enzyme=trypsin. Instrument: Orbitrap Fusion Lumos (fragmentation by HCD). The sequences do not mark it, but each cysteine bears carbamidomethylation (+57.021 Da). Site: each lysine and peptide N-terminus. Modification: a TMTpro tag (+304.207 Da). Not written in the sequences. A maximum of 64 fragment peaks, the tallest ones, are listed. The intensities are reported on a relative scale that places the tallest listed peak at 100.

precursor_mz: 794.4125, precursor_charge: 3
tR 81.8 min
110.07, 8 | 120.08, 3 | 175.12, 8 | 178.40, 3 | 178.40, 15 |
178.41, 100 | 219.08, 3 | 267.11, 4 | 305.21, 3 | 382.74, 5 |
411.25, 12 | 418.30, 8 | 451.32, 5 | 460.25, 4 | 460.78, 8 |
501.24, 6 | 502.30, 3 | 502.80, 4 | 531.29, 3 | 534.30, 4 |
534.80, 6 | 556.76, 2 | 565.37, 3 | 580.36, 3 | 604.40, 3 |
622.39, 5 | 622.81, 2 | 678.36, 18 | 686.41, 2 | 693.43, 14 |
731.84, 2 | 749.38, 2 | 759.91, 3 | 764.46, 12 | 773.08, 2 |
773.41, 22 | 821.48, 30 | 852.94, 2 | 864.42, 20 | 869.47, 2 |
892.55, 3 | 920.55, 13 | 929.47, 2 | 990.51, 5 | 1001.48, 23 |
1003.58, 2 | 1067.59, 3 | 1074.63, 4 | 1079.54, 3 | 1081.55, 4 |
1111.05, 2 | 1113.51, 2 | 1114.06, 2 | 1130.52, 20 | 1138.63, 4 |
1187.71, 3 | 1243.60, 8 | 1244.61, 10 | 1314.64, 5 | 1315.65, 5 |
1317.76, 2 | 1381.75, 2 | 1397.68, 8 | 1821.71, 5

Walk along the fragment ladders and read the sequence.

Charge 3+ and m/z 794.4125 put the neutral mass of the precursor at 2380.216 Da.

Series: y; read from: C-terminus; start: water plus a proton (19.018):
y1 175.12: +156.10 = R
y ion 460.25: +285.13 = perhaps E + R, or V + W (order unknown)
y ion 531.29: +71.04 = A
y ion 678.36: +147.07 = F
y ion 864.42: +186.06 = perhaps W, or A + D, or E + G (order unknown)
y ion 1001.48: +137.06 = H
y ion 1130.52: +129.04 = E
y ion 1243.60: +113.08 = L/I
y ion 1314.64: +71.04 = A
From the final y ion to the whole peptide (MH+): 1066.58 = a stretch of undetermined residues

b ladder (N-terminus first), start = proton (1.007):
b1 418.30: +417.29 = L/I with the terminal +304.21
b2 565.37: +147.07 = F
b3 622.39: +57.02 = G
b4 693.43: +71.04 = A
b5 764.46: +71.03 = A
b6 821.48: +57.02 = G
b7 920.55: +99.07 = V
b8 1067.59: +147.04 = M(+15.99)
b9 1138.63: +71.04 = A

These singly charged ions give only part of the sequence: LFGAAGVM(ox)ALEH[gap 186.06]FA[gap 285.13]R. Leu and Ile weigh the same, so both are written L.

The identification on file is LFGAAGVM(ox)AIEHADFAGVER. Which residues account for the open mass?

The gap of 186.06 is AD, calculated 186.064.
The gap of 285.13 is GVE, calculated 285.132.
Peptide mass: 2380.217 Da (calculated).

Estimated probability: 99%
Identified fragments:
  175.12 y(1)
  460.25 y(4)
  531.29 y(5)
  678.36 y(6)
  864.42 y(8)
  1001.48 y(9)
  501.24 y(9)++
  1130.52 y(10)
  1243.60 y(11)
  1314.64 y(12)
  418.30 b(1)
  565.37 b(2)
  622.39 b(3)
  693.43 b(4)
  764.46 b(5)
  821.48 b(6)
  920.55 b(7)
  1067.59 b(8)
  1138.63 b(9)
  1113.51 y(10)-NH3
  556.76 y(10)-H2O++
  1397.68 y(13)-CH4SO
  1003.58 b(8)-CH4SO
  1074.63 b(9)-CH4SO
  1187.71 b(10)-CH4SO
  892.55 a(7)
  773.08 parent-CH4SO+++
  219.08 int(M(ox)A)
  267.11 int(EH)
  110.07 imm(H)
  120.08 imm(F)
  305.21 intact tag
  1244.61 y(11) iso1
  1315.65 y(12) iso1